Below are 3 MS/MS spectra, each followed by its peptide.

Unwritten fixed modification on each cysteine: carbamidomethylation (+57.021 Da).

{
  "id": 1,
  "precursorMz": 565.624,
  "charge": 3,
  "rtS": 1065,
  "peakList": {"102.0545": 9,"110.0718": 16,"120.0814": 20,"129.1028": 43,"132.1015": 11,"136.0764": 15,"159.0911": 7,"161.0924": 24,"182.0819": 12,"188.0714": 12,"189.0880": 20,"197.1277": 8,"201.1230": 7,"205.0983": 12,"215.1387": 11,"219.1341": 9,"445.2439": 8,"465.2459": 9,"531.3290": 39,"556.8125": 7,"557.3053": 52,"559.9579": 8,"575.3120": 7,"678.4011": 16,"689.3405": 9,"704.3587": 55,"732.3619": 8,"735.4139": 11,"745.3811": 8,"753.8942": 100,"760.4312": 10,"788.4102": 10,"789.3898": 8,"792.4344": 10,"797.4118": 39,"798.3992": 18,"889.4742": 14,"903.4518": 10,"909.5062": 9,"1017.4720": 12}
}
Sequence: TSVSRSGGGGGGGFGRVSL
Assignment confidence: secure
Alternatives: none in contention
Peak assignments: 132.1015 -> y1, 219.1341 -> y2, 531.3290 -> y5, 678.4011 -> y6, 735.4139 -> y7, 792.4344 -> y8, 704.3587 -> y16^2, 753.8942 -> y17^2, 797.4118 -> y18^2, 189.0880 -> b2, 732.3619 -> b8, 789.3898 -> b9, 1017.4720 -> b13, 689.3405 -> b16^2, 201.1230 -> y2-18, 745.3811 -> y17-17^2, 788.4102 -> y18-18^2, 161.0924 -> a2, 559.9579 -> parent-17^3, 205.0983 -> int(GF), 120.0814 -> Imm-F

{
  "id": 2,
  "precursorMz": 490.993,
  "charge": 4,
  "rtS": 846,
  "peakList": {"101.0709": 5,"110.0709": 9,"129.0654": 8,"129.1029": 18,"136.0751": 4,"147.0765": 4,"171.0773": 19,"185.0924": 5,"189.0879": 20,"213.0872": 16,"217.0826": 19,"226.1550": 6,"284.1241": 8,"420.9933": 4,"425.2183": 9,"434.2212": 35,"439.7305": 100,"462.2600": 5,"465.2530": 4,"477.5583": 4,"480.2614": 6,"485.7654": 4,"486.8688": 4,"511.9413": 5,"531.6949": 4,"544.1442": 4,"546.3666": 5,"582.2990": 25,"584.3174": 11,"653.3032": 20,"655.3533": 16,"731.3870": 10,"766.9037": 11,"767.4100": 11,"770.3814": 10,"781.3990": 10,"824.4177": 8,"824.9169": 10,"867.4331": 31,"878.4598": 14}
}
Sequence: TDPDAPSRKDPKYREW
Assignment confidence: probable
Alternatives: none in contention
Peak assignments: 653.3032 -> y4, 781.3990 -> y5, 878.4598 -> y6, 439.7305 -> y6^2, 731.3870 -> y11^2, 766.9037 -> y12^2, 824.4177 -> y13^2, 582.2990 -> y14^3, 217.0826 -> b2, 189.0879 -> a2, 185.0924 -> int(PS), 213.0872 -> int(DP), 226.1550 -> int(PK), 284.1241 -> int(PDA), 584.3174 -> int(PSRKD), 136.0751 -> Imm-Y, 767.4100 -> y12^2 isotope, 824.9169 -> y13^2 isotope

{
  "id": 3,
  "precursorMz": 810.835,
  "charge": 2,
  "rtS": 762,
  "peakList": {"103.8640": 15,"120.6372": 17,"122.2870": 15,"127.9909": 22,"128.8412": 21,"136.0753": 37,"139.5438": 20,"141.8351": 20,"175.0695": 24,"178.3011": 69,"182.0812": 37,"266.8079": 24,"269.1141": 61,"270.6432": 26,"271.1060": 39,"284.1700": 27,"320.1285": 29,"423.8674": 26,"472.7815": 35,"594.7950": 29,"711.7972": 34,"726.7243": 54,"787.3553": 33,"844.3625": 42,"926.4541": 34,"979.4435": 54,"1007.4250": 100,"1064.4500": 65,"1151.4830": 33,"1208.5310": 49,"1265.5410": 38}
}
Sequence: SGGGSRGGGGGGYGSGGSSY
Assignment confidence: probable
Alternatives: GSGGGGGGGRGSYGSGGSSY (outside chance)
Peak assignments (best match): 182.0812 -> y1, 269.1141 -> y2, 787.3553 -> b11, 844.3625 -> b12, 1007.4250 -> b13, 1064.4500 -> b14, 1151.4830 -> b15, 1265.5410 -> b17, 711.7972 -> b19-17^2, 175.0695 -> int(SS), 136.0753 -> Imm-Y

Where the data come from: Sample from Homo sapiens. The study assesses protamine isoforms and post-translational modifications in human sperm to find how they differ in infertile men with reduced sperm motility or low sperm count. Sperm from fertile normozoospermic men, infertile asthenozoospermic men and infertile oligoasthenoteratozoospermic men were analysed by top-down and bottom-up LC-MS. These bottom-up runs digest gel-isolated protamine bands with trypsin, chymotrypsin or elastase. Hypotonic sperm lysis, reduction/alkylation, HCl acid extraction and TCA precipitation of protamines; SDS-PAGE protamine 1/2 bands digested with trypsin, chymotrypsin or elastase; nanoLC C18 30 min gradient, Orbitrap Fusion Lumos data-dependent MS/MS. The proteins were cleaved with chymotrypsin. Recorded on Orbitrap Fusion Lumos.